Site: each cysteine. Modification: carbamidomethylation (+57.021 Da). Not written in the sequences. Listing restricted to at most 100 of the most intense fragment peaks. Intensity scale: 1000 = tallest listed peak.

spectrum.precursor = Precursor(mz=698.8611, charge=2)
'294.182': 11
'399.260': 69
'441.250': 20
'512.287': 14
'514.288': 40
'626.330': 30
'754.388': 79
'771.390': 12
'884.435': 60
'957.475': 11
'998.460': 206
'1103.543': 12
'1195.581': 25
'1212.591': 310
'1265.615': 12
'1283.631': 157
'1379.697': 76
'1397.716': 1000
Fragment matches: {"y2 +FK": 294.182, "y3 +F": 441.250, "y4 +A": 512.287, "y5 +N": 626.330, "y7 +GA": 754.388, "y9 +DE": 998.460, "y10 +K[hydroxyisobutyryl]": 1212.591, "y11 +A": 1283.631, "b3 +IAK[hydroxyisobutyryl]": 399.260, "b4 +D": 514.288, "b7 +EGA": 771.390, "b10 +NAF": 1103.543, "y11-18": 1265.615}
Suggested sequence: IAK[hydroxyisobutyryl]DEGANAFFK
Confidence: fairly confident, 90%
Error: +3.0 ppm
Share of listed intensity explained: 45%
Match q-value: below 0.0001
Measured neutral mass: 1395.708 Da
Order taken from the database: G6-A7, F11-K12

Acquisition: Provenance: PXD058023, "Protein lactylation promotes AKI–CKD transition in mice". The sample analysed here came from Mus musculus. Sample conditions: material: kidney. The sample was digested using trypsin. Acquisition was done on timsTOF Pro. Fragments with a clear isotope pattern were recalculated as singly charged ions.